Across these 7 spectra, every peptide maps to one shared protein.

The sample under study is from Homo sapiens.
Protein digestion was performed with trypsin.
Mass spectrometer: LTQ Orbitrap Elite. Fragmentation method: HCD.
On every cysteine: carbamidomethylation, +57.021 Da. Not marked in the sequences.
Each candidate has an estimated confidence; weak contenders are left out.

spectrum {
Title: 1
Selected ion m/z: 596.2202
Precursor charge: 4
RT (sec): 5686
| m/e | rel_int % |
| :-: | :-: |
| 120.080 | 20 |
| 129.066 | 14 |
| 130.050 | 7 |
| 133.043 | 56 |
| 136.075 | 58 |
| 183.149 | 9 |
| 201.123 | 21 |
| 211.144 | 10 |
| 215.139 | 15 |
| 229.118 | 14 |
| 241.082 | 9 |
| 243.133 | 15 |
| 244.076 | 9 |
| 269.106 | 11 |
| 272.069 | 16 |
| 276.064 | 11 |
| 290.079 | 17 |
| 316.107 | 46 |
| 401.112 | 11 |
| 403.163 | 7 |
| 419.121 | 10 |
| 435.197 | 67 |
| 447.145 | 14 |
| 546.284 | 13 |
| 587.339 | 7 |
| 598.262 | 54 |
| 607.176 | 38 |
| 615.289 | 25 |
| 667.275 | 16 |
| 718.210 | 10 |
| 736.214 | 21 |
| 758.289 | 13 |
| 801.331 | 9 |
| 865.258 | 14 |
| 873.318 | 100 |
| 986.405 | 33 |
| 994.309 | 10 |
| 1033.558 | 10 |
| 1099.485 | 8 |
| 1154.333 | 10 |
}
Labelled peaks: y2+ +HC = 316.107, y3+ +M = 447.145, y4+ +C = 607.176, y5+ +E = 736.214, y6+ +E = 865.258, y7+ +E = 994.309, y8+ +C = 1154.333, b3+ +RYD = 435.197, b4+ +Y = 598.262, b5+ +C = 758.289, b6+ +D = 873.318, b7+ +I = 986.405, b8+ +L = 1099.485, y5-H2O+ = 718.210, int. DI-CO = 201.123, int. LE-CO = 215.139, int. DI = 229.118, int. LE = 243.133, int. MH = 269.106, int. EC-H2O = 272.069, int. CD = 276.064, int. EC = 290.079, int. ECE-H2O = 401.112, int. LEC = 403.163, int. ECE = 419.121, imm. C(cam) = 133.043, imm. Y = 136.075
Ranked matches:
- RYDYCDILECEEECMHC | very high, 99%

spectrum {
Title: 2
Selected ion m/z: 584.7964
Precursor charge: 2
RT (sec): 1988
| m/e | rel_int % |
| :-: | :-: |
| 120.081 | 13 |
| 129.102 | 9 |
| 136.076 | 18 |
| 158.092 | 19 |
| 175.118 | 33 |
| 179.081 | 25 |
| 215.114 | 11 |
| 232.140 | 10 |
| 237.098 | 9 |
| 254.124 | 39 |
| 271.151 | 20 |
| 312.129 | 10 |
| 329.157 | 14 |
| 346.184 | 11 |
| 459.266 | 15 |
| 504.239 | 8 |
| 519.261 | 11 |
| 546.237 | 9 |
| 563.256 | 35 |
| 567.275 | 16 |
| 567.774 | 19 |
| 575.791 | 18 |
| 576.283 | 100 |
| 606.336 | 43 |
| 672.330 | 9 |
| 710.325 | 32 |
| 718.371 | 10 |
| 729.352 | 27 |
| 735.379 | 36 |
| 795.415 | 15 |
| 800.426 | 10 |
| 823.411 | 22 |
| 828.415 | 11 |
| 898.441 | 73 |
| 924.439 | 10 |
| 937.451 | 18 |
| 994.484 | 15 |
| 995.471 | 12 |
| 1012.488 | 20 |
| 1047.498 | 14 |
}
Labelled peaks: y1+ +R = 175.118, y2+ +G = 232.140, y3+ +N = 346.184, y4+ +L = 459.266, y5+ +F = 606.336, y6+ +E = 735.379, y7+ +Y = 898.441, b2+ +NR = 271.151, b4+ +YE = 563.256, b5+ +F = 710.325, b6+ +L = 823.411, b7+ +N = 937.451, b8+ +G = 994.484, y1-NH3+ = 158.092, y2-NH3+ = 215.114, y3-NH3+ = 329.157, y8-NH3++ = 519.261, b2-NH3+ = 254.124, b4-NH3+ = 546.237, a6+ = 795.415, p-H2O++ = 575.791, p-NH3++ = 576.283, imm. F = 120.081, imm. Y = 136.076
Ranked matches:
- NRYEFLNGR | very high, 99%

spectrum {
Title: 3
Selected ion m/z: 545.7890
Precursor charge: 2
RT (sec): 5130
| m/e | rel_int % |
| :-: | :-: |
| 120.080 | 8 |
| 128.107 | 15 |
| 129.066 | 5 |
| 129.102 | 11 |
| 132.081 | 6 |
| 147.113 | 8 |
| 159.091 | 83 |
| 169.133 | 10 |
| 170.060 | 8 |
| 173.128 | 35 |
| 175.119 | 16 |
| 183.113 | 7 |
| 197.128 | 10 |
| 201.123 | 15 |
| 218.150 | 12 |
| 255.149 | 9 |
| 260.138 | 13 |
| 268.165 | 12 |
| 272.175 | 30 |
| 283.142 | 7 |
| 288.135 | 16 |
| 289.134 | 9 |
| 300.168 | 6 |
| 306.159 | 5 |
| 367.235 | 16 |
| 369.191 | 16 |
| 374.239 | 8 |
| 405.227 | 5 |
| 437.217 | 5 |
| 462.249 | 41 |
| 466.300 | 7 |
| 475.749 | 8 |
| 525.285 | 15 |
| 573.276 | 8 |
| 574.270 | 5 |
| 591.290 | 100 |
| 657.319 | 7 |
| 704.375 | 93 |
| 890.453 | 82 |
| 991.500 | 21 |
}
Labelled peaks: y1+ +R = 175.119, y2+ +M = 306.159, y3+ +V = 405.227, y4+ +G = 462.249, y5+ +E = 591.290, y6+ +I = 704.375, y7+ +W = 890.453, y8+ +T = 991.500, b2+ +VT = 201.123, y2-NH3+ = 289.134, y5-H2O+ = 573.276, y5-NH3+ = 574.270, y7-NH3++ = 437.217, b2-H2O+ = 183.113, b3-H2O+ = 369.191, a2+ = 173.128, int. TW-CO = 260.138, int. WI-CO = 272.175, int. TW = 288.135, int. WI = 300.168, imm. W = 159.091
Ranked matches:
- VTWIEGVMR | very high, 99%

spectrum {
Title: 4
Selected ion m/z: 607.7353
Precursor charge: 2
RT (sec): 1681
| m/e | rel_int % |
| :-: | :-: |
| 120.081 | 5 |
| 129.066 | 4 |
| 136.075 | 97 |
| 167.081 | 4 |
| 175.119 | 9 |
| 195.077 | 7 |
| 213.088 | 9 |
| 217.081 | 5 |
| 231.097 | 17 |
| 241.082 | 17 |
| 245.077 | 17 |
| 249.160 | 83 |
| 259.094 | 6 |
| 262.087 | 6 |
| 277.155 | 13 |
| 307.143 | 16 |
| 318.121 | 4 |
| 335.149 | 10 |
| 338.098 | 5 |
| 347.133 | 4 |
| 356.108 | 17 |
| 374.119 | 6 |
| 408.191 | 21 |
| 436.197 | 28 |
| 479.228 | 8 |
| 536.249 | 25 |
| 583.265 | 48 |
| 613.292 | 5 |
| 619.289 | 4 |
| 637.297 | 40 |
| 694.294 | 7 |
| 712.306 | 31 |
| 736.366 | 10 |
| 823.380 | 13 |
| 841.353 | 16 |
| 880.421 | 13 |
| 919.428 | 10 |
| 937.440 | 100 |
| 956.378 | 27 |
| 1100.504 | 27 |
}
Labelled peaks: y1+ +R = 175.119, y2+ +C = 335.149, y3+ +T = 436.197, y4+ +F = 583.265, y5+ +E = 712.306, y6+ +E = 841.353, y7+ +D = 956.378, b2+ +EE = 259.094, b3+ +D = 374.119, y2-NH3+ = 318.121, y5-H2O+ = 694.294, b2-H2O+ = 241.082, b3-H2O+ = 356.108, a2+ = 231.097, imm. F = 120.081
Ranked matches:
- EEDEEFTCR | very high, 99%

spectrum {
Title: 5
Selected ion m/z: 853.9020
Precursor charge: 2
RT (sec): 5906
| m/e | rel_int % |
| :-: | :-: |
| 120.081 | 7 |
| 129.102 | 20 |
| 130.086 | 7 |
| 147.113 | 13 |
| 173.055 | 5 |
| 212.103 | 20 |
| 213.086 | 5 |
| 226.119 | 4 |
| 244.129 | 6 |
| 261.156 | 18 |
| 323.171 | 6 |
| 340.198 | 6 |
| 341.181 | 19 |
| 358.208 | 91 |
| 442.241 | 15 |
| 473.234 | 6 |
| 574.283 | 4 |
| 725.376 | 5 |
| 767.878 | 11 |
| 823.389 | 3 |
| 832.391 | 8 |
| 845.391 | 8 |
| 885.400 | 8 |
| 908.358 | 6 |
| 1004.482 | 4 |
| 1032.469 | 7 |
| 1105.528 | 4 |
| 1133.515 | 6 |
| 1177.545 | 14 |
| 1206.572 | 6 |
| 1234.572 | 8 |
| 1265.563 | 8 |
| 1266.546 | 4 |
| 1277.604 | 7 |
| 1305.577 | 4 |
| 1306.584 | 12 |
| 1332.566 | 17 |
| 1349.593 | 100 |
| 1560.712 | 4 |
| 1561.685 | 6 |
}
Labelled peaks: y1+ +K = 147.113, y2+ +N = 261.156, y3+ +P = 358.208, y4+ +D = 473.234, y5+ +T = 574.283, y10+ = 1265.563, y12++ +LR = 767.878, b1+ +(carb)-E = 173.055, b3+ +LR = 442.241, b5+ +PW = 725.376, b6+ +C = 885.400, b7+ +F = 1032.469, b8+ +T = 1133.515, b9+ +T = 1234.572, b10+ +D = 1349.593, y1-H2O+ = 129.102, y1-NH3+ = 130.086, y2-NH3+ = 244.129, y3-H2O+ = 340.198, y3-NH3+ = 341.181, b10-NH3+ = 1332.566, a7+ = 1004.482, a8+ = 1105.528, a9+ = 1206.572, p-NH3++ = 845.391, int. PN = 212.103, int. DP = 213.086, imm. F = 120.081
Ranked matches:
- (carb)-ELRPWCFTTDPNK | high, 90%

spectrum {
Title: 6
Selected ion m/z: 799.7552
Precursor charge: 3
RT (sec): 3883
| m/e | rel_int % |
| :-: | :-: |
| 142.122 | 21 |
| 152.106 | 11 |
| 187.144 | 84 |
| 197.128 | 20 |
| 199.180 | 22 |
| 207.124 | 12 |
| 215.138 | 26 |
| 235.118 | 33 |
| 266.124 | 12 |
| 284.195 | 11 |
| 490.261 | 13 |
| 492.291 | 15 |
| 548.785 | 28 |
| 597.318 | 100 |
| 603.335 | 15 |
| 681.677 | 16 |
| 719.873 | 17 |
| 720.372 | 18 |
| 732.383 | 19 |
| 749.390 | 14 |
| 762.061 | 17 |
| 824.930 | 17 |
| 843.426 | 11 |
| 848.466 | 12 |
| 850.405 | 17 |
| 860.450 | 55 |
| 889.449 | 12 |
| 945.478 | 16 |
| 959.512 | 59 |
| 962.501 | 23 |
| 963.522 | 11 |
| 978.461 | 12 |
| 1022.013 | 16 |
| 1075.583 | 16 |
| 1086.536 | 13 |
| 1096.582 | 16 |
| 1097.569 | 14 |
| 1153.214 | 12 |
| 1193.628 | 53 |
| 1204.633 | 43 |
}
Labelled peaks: y4+ = 490.261, y5+ +I = 603.335, y6+ +E = 732.383, y7+ +Q = 860.450, y8+ +V = 959.512, y9+ +H = 1096.582, y9++ = 548.785, y10+ +P = 1193.628, y10++ = 597.318, y14++ = 824.930, y15++ +E = 889.449, y17++ +HQ = 1022.013, y20+++ +LGA = 762.061, b3+ +ILG = 284.195, b5+ +AH = 492.291, b7+ +QE = 749.390, b8+ +V = 848.466, b9+ +N = 962.501, b10+ +L = 1075.583, b11+ +E = 1204.633, b13++ +PH = 719.873, y7-NH3+ = 843.426, b9-NH3+ = 945.478, a2+ = 199.180, int. PH-CO = 207.124, int. PH = 235.118, int. HQ = 266.124, b13++ isotope = 720.372
Ranked matches:
- ILGAHQEVNLEPHVQEIEVSR | very high, 99%

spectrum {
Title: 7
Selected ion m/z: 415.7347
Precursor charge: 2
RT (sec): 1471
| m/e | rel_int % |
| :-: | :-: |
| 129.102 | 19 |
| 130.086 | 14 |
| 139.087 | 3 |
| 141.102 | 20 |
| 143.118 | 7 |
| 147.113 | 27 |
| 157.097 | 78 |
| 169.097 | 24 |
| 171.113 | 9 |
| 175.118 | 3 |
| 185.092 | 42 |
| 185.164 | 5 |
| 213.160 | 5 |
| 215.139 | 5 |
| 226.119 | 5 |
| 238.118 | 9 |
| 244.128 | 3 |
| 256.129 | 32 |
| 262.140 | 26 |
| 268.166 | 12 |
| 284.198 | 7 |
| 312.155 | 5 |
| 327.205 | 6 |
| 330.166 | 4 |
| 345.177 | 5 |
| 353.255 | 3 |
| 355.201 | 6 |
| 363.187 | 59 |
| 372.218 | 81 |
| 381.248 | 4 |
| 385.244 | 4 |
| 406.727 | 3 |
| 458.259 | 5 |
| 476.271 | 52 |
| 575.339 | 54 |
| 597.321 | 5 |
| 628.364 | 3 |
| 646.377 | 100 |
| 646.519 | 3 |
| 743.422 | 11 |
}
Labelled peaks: y1+ +K = 147.113, y2+ +D = 262.140, y3+ +T = 363.187, y4+ +I = 476.271, y5+ +V = 575.339, y6+ +A = 646.377, y7+ +P = 743.422, y7++ = 372.218, b2+ +SP = 185.092, b3+ +A = 256.129, b4+ +V = 355.201, y1-H2O+ = 129.102, y1-NH3+ = 130.086, y2-H2O+ = 244.128, y3-H2O+ = 345.177, y4-H2O+ = 458.259, y6-H2O+ = 628.364, b3-H2O+ = 238.118, a2+ = 157.097, a4+ = 327.205, p-H2O++ = 406.727, int. PA-CO = 141.102, int. AV-CO = 143.118, int. PA = 169.097, int. AV = 171.113, int. VI-CO = 185.164, int. VI = 213.160, int. IT = 215.139, int. PAV = 268.166, int. AVI = 284.198, int. ITD-H2O = 312.155, int. ITD = 330.166, int. PAVI = 381.248, int. AVIT = 385.244, int. PAVITD = 597.321
Ranked matches:
- SPAVITDK | very high, 99%

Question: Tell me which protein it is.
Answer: Plasminogen (PLG, P00747).

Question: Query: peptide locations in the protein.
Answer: EEDEEFTCR (54-62), RYDYCDILECEEECMHC (172-188), ELRPWCFTTDPNK (240-252), ILGAHQEVNLEPHVQEIEVSR (636-656), SPAVITDK (673-680), NRYEFLNGR (730-738), VTWIEGVMR (800-808).

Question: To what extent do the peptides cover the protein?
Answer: 11% of the protein: 86 of 810 residues.